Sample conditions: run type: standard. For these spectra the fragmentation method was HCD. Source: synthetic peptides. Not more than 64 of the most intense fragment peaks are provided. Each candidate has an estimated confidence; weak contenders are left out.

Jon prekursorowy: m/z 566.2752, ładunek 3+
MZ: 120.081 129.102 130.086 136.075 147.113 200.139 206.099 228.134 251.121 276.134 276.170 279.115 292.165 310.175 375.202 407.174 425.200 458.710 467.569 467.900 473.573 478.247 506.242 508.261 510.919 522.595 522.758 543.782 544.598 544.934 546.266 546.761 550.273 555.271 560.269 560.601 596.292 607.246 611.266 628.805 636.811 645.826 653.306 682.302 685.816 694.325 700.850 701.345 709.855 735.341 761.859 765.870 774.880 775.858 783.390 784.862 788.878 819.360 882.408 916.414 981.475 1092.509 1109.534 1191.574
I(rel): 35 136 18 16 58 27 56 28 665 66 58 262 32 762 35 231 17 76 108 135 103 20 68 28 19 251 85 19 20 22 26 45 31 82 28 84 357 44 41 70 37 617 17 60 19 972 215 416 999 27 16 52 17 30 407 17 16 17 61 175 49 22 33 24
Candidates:
1. MFQVFKPHAGEDYK | 99%
Modified residues: none; Elemental formula: C79H113N19O21S; Theoretical neutral mass: 1695.8079 Da; Error: -2.4 ppm; Explained intensity: 89%; Cleavages seen: 12 of 13; Neutral mass: 1695.804 Da; Residues whose order the peaks leave open: G10-E11
Explained peaks: 709.86 [y12²⁺]; 694.33 [b12²⁺]; 310.18 [y2]; 251.12 [a2]; 645.83 [y11²⁺]; 701.35 [y12-NH3²⁺]; 783.39 [y13²⁺]; 596.29 [y10²⁺]; 279.12 [b2]; 522.60 [y13³⁺]; 407.17 [b3]; 700.85 [y12-H2O²⁺]; 916.41 [y8]; 129.10 [y1-H2O]; 473.57 [y12³⁺]; 522.76 [y9²⁺]; 560.60 [parent-NH3³⁺]; 458.71 [y8²⁺]; 506.24 [b4]; 276.13 [internal FQ]; 682.30 [y6]; 147.11 [y1]; 276.17 [internal FK]; 607.25 [internal PHAGED]; 611.27 [y5]; 636.81 [b11²⁺]; 120.08 [imm(F)]; 375.20 [internal FQV]; 292.17 [y2-H2O]; 775.86 [b13²⁺]; 508.26 [b8²⁺]; 560.27 [parent-H2O³⁺]; 228.13 [internal QV]; 200.14 [internal QV-CO]; 1191.57 [y10]; 478.25 [a4]; 543.78 [b9²⁺]; 685.82 [b12-NH3²⁺]; 130.09 [y1-NH3]; 774.88 [y13-NH3²⁺]; 425.20 [y3]; 653.31 [b5]; 819.36 [y7]; 136.08 [imm(Y)]